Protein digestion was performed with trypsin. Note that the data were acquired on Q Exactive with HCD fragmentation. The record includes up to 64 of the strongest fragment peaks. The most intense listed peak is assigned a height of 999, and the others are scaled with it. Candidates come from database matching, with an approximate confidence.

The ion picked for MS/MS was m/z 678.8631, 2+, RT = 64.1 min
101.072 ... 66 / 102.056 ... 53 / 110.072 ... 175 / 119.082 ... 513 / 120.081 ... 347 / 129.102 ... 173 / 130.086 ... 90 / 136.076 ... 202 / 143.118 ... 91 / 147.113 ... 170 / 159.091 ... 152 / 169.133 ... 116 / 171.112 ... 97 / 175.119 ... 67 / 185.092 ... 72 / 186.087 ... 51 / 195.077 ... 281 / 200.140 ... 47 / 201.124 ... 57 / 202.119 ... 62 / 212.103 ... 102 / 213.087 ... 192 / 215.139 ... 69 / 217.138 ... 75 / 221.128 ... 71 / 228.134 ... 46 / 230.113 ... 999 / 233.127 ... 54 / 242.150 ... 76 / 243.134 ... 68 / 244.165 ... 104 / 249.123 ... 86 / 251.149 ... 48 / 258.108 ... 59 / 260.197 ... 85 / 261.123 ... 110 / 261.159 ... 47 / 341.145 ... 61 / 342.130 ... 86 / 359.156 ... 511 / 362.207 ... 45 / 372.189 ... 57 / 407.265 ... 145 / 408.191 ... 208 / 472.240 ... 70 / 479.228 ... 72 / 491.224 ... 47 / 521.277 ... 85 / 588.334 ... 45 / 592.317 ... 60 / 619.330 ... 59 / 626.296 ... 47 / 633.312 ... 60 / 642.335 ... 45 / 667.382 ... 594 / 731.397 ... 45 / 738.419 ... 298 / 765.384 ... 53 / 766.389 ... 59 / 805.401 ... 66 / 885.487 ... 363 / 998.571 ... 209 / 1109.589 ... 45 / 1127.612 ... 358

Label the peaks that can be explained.
147.11 [y1 +K] | 260.20 [y2 +L] | 407.27 [y3 +F] | 667.38 [y5 +PY] | 738.42 [y6 +A] | 885.49 [y7 +F] | 998.57 [y8 +L] | 1127.61 [y9 +E] | 230.11 [b2 +TQ] | 359.16 [b3 +E] | 472.24 [b4 +L] | 129.10 [y1-18] | 130.09 [y1-17] | 619.33 [y10-18^2+] | 212.10 [b2-18] | 213.09 [b2-17] | 341.15 [b3-18] | 342.13 [b3-17] | 202.12 [a2] | 215.14 [internal EL-28] | 233.13 [internal PY-28] | 243.13 [internal EL] | 258.11 [internal QE] | 261.12 [internal PY] | 261.16 [internal LF] | 408.19 [internal PYF] | 479.23 [internal FAPY] | 521.28 [internal PYFL] | 101.07 [Q immonium] | 102.06 [E immonium] | 120.08 [F immonium] | 136.08 [Y immonium]

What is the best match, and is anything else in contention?
* TQELFAPYFLK, probability 0.99